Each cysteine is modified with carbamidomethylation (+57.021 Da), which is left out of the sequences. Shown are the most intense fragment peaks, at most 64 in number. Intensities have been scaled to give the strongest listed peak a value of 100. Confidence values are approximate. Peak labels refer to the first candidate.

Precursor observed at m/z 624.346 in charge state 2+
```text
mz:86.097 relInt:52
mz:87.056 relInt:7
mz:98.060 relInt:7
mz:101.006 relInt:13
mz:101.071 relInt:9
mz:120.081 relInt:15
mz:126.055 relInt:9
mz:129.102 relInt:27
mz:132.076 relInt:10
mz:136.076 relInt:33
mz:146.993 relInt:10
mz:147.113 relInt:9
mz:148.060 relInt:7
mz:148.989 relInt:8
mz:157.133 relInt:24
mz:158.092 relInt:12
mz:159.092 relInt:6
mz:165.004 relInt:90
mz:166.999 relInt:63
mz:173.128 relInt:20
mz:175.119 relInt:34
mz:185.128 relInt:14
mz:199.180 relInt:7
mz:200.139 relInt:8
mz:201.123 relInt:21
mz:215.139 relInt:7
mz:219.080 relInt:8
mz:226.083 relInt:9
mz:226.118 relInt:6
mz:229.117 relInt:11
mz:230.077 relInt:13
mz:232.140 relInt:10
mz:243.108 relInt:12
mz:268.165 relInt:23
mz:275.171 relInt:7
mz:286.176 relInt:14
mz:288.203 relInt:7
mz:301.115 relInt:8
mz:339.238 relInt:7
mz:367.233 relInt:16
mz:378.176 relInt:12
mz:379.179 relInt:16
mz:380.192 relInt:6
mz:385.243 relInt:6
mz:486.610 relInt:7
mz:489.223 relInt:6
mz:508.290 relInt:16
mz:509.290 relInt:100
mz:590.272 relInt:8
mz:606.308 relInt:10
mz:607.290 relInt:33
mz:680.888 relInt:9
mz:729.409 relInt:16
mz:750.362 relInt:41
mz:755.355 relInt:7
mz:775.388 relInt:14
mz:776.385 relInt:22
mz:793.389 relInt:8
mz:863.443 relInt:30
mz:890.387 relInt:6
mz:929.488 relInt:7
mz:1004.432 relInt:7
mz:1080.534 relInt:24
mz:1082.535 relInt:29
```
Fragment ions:
86.10 imm L/I
750.36 y8
863.44 y9
129.10 y1-H2O
157.13 a2
268.17 b3-H2O
367.23 b4-H2O
286.18 b3
185.13 b2
147.11 y1
275.17 y3
385.24 b4
Proposed sequence: ALTVLGTTSEAGK (confidence 99%)
PTMs: none
Explained intensity: 24%
Backbone bonds with an ion: 6 of 12

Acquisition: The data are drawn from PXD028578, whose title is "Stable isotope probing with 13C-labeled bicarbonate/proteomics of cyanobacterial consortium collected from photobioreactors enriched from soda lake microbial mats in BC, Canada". The sample analysed here came from Phormidium sp. OSCR. The sample: material: cell pellet; treatment: 13C-bicarbonate (2% 13C); setting: stirred photobioreactor, 16:8 h light:dark. Protease for the digest: trypsin. These are HCD spectra acquired on Q Exactive.